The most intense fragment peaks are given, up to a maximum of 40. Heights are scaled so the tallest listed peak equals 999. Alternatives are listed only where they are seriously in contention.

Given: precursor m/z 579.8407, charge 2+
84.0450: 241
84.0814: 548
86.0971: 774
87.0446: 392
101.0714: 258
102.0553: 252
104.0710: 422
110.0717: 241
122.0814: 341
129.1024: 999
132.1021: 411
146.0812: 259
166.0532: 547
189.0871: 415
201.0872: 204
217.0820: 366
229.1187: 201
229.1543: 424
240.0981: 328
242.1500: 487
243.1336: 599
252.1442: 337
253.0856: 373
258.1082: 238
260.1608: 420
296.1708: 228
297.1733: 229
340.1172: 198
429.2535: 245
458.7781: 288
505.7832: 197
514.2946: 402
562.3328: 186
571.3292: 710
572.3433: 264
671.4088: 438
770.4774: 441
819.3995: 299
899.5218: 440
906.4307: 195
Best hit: SEKKVVVEQL
Match confidence: 99%
Modified residues: none
Monoisotopic mass: 1157.6656 Da
Share of listed intensity explained: 52%
Organism: Homo sapiens
Measured neutral mass: 1157.667 Da
Peaks accounted for:
immonium E-H2O 84.0450
immonium K-NH3 84.0814
immonium L/I 86.0971
immonium Q 101.0714
immonium E 102.0553
y1 132.1021
a2 189.0871
b2 217.0820
y2-H2O 242.1500
y2-NH3 243.1336
y2 260.1608
b9-NH3++ 505.7832
b9++ 514.2946
precursor-NH3++ 571.3292
b5 572.3433
b6 671.4088
b7 770.4774
b8 899.5218

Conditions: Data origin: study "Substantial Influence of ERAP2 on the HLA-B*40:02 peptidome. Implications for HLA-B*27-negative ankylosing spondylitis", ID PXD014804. Sample from Homo sapiens. The sample: strain: HMy2.C1R transfected with HLA-B*40:02; material: B lymphoblastoid cells; extract: HLA class I-bound peptides (W6/32 immunoaffinity, acid elution). There was no protease digestion in this experiment. The measurements used Q Exactive as the mass spectrometer and HCD for fragmentation.